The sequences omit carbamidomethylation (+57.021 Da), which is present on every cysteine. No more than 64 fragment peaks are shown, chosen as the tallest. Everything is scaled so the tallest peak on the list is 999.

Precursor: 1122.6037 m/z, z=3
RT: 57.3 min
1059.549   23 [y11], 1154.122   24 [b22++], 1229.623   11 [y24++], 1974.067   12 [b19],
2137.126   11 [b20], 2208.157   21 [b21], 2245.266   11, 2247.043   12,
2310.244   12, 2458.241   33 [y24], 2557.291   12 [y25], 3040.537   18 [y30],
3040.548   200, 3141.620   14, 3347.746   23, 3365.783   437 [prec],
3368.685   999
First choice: LLVPGSELVGTDPNTRNPIYAVPN[Deamidated]VGVMSGIGK
Probability: 50%
Precursor neutral mass: 3364.789 Da

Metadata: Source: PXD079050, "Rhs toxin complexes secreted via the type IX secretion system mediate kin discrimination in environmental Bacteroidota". Species: Chryseobacterium nematophagum. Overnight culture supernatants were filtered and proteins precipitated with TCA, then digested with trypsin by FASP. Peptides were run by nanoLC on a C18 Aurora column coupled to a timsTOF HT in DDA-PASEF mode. Proteolysis was carried out with trypsin. Which instrument? timsTOF HT.